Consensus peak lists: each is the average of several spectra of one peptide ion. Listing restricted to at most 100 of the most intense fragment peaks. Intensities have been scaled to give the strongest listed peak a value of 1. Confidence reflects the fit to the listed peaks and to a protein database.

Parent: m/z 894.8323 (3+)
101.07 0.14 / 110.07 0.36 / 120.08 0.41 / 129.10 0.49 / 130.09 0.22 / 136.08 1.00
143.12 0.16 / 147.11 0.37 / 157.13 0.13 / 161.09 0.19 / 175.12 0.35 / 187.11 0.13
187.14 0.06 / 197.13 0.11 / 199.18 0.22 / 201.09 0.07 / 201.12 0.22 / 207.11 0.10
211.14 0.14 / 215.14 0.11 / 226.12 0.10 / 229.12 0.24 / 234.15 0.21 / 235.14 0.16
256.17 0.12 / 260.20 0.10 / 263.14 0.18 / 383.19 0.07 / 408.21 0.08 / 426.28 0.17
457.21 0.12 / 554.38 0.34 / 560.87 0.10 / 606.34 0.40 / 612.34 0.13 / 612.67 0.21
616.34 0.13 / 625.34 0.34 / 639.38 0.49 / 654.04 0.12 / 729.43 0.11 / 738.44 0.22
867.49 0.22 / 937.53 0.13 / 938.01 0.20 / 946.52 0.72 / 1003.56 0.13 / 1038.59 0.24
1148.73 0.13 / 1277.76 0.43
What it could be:
* RGVLKPGVELVEPTSGNTGIALAYVAA - very likely
Mods: none
Intensity explained: 50%
Source protein: Cysteine synthase A (cysK, P0ABK5)
Position in protein: 56-82
Species: Escherichia coli
Stretches of unproven order: R1-L4, P6-V11, P13-T14, S15-N17, T18-G19, I20-A21, L22-V25
Assignments:
immonium Y 136.08
y2 161.09
int. VE-CO 201.12
int. VE 229.12
int. YV-CO 235.14
int. ALA 256.17
int. YV 263.14
int. PGVE 383.19
b4 426.28
int. PTSGN 457.21
b5 554.38
b12²⁺ 639.38
b14-H2O²⁺ 729.43
b14²⁺ 738.44
b17²⁺ 867.49
b19-H2O²⁺ 937.53
b19-NH3²⁺ 938.01
b19²⁺ 946.52
b21²⁺ 1038.59
b11 1148.73
b12 1277.76

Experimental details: The sample was sourced from Escherichia coli. Fragmentation mode: HCD.